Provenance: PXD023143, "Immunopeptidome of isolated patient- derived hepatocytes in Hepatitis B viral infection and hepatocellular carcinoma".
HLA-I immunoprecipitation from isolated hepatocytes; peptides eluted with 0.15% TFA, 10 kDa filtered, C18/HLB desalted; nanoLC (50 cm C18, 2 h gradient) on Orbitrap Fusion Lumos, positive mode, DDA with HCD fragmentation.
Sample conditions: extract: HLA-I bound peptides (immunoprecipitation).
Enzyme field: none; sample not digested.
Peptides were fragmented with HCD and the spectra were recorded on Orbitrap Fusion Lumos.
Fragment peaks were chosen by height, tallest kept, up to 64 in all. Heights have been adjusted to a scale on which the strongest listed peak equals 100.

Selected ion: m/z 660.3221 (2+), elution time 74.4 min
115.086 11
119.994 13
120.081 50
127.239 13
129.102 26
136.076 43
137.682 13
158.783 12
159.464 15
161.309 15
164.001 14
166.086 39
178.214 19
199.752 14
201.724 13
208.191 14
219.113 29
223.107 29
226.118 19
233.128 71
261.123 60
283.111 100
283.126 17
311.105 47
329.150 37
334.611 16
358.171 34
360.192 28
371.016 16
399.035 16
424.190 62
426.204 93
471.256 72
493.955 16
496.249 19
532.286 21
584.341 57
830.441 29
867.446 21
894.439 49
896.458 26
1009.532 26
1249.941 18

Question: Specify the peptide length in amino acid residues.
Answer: The peptide has 10 residues.

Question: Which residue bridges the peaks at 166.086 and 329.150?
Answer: The difference is 163.064, which corresponds to tyrosine (Y), residue mass 163.063.

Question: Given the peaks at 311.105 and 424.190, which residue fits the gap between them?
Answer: Gap 113.085: leucine or isoleucine (L/I), residue mass 113.084.

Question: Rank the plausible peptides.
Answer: M(+15.99)YINDKLPYF [0.99]

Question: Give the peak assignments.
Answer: 120.081 [immonium F]; 136.076 [immonium Y]; 166.086 [y1]; 233.128 [int PY-CO]; 261.123 [int PY]; 283.111 [a2]; 311.105 [b2]; 329.150 [y2]; 358.171 [int NDK]; 360.192 [b3-CH4SO]; 424.190 [b3]; 426.204 [y3]; 471.256 [int INDK]; 496.249 [b8++]; 830.441 [b7-CH4SO]; 894.439 [b7]; 896.458 [y7]; 1009.532 [y8]

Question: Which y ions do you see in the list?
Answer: y1, y2, y3, y7 and y8.

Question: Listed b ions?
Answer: b2, b3, b7 and b8.